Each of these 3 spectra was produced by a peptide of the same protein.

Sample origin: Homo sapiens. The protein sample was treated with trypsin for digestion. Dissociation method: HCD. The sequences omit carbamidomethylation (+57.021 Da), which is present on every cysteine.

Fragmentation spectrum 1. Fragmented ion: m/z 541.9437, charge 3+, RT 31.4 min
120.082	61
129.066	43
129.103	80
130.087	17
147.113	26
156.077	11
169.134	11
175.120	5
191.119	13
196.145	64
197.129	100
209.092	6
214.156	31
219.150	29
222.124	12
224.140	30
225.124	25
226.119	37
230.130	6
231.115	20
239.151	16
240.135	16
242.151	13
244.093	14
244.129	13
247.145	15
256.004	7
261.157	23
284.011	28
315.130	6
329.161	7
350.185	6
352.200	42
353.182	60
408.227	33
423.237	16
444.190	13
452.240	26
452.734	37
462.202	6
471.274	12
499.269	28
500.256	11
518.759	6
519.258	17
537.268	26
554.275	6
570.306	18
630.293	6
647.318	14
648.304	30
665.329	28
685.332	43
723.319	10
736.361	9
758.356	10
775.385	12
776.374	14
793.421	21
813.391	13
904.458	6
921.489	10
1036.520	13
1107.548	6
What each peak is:
* 147.113 = y1
* 261.157 = y2
* 408.227 = y3
* 537.268 = y4
* 665.329 = y5
* 793.421 = y6
* 921.489 = y7
* 1036.520 = y8
* 518.759 = y8²⁺
* 1107.548 = y9
* 554.275 = y9²⁺
* 242.151 = b2
* 129.103 = y1-H2O
* 130.087 = y1-NH3
* 244.129 = y2-NH3
* 519.258 = y4-H2O
* 647.318 = y5-H2O
* 648.304 = y5-NH3
* 904.458 = y7-NH3
* 452.240 = y7-H2O²⁺
* 452.734 = y7-NH3²⁺
* 224.140 = b2-H2O
* 225.124 = b2-NH3
* 352.200 = b3-H2O
* 353.182 = b3-NH3
* 499.269 = b4-H2O
* 500.256 = b4-NH3
* 570.306 = b5-H2O
* 685.332 = b6-H2O
* 813.391 = b7-H2O
* 214.156 = a2
* 244.093 = internal DQ
* 315.130 = internal ADQ
* 462.202 = internal QFAD
* 120.082 = Imm-F
Plausible peptides:
* QIQFADQKQEFNK, high, 99%

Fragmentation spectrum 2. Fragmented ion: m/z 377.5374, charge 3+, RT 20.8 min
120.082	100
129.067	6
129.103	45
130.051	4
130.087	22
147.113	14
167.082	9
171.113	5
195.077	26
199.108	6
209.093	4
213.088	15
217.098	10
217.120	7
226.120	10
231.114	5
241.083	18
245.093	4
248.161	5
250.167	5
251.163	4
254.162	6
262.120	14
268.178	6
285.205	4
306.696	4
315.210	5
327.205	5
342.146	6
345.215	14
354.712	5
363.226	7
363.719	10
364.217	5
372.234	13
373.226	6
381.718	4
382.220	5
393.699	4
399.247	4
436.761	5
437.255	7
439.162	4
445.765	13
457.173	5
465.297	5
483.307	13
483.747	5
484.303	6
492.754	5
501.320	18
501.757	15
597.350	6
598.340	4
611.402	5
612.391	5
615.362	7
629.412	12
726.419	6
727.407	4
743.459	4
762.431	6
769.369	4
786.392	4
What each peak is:
* 147.113 = y1
* 248.161 = y2
* 345.215 = y3
* 501.320 = y4
* 251.163 = y4²⁺
* 629.412 = y5
* 315.210 = y5²⁺
* 743.459 = y6
* 372.234 = y6²⁺
* 445.765 = y7²⁺
* 241.083 = b2
* 786.392 = b6
* 393.699 = b6²⁺
* 492.754 = b8²⁺
* 129.103 = y1-H2O
* 130.087 = y1-NH3
* 327.205 = y3-H2O
* 483.307 = y4-H2O
* 611.402 = y5-H2O
* 612.391 = y5-NH3
* 306.696 = y5-NH3²⁺
* 363.226 = y6-H2O²⁺
* 363.719 = y6-NH3²⁺
* 436.761 = y7-H2O²⁺
* 437.255 = y7-NH3²⁺
* 769.369 = b6-NH3
* 483.747 = b8-H2O²⁺
* 213.088 = a2
* 171.113 = internal PT-CO
* 199.108 = internal PT
* 254.162 = internal RP
* 262.120 = internal FN
* 285.205 = internal KR
* 399.247 = internal NKR
* 120.082 = Imm-F
Plausible peptides:
* [Gln->pyro-Glu]-QEFNKRPTK, high, 99%

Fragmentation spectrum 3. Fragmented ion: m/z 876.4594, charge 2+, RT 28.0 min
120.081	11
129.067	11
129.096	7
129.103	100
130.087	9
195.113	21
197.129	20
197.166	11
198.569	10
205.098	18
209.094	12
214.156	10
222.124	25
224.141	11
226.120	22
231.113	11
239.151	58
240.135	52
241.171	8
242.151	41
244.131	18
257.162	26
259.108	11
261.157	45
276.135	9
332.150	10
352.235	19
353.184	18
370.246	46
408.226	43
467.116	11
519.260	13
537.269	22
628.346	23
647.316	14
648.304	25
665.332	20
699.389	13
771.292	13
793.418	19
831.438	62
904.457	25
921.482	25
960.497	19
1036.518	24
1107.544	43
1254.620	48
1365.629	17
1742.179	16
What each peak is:
* 261.157 = y2
* 408.226 = y3
* 537.269 = y4
* 665.332 = y5
* 793.418 = y6
* 921.482 = y7
* 1036.518 = y8
* 1107.544 = y9
* 1254.620 = y10
* 257.162 = b2
* 370.246 = b3
* 831.438 = b7
* 129.103 = y1-H2O
* 130.087 = y1-NH3
* 244.131 = y2-NH3
* 519.260 = y4-H2O
* 647.316 = y5-H2O
* 648.304 = y5-NH3
* 904.457 = y7-NH3
* 239.151 = b2-H2O
* 240.135 = b2-NH3
* 352.235 = b3-H2O
* 628.346 = b5-NH3
* 699.389 = b6-NH3
* 214.156 = internal QI-CO
* 242.151 = internal QI
* 276.135 = internal QF
* 120.081 = Imm-F
Plausible peptides:
* KQIQFADQKQEFNK, high, 99%

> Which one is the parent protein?
Adenosylhomocysteinase 3 (AHCYL2, Q96HN2).

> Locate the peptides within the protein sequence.
KQIQFADQKQEFNK (121-134), QIQFADQKQEFNK (122-134), QEFNKRPTK (130-138).

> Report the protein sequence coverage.
Sequence coverage: 18/611 residues, 3%.